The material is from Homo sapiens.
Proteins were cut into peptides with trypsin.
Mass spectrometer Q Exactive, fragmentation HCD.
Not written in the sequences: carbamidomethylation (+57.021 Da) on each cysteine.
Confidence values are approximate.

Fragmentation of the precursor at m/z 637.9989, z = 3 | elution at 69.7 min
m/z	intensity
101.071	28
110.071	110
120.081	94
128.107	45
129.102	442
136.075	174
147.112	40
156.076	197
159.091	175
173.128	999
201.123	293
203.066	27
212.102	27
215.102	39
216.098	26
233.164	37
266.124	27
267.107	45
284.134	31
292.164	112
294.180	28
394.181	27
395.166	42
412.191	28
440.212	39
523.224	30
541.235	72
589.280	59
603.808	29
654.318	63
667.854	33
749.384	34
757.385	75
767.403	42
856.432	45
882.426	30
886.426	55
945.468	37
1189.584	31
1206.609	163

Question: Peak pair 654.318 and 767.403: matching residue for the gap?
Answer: Here the gap is 113.085, a match for leucine or isoleucine (L/I) with its residue mass of 113.084.

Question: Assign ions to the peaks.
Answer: 156.076 y1+ +H, 284.134 y2+ +Q, 412.191 y3+ +Q, 541.235 y4+ +E, 654.318 y5+ +L, 767.403 y6+ +L, 882.426 y7+ +D, 1206.609 y10+ +PNL, 603.808 y10++, 667.854 y11++ +K, 749.384 y12++ +Y, 856.432 y14++ +VD, 201.123 b2+ +SI, 266.124 y2-H2O+, 267.107 y2-NH3+, 394.181 y3-H2O+, 395.166 y3-NH3+, 523.224 y4-H2O+, 1189.584 y10-NH3+, 173.128 a2+, 212.102 int. PN, 215.102 int. VD, 292.164 int. YK, 440.212 int. PNLD, 101.071 Imm-Q, 110.071 Imm-H, 136.075 Imm-Y

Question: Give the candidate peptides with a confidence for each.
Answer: {"SIVDYKPNLDLLEQQH": "99%"}

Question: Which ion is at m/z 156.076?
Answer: At m/z 156.076: y1+, corresponding to the last residue (H), charge 1+.

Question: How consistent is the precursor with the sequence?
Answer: Theoretical m/z 637.9985; mass error +0.6 ppm.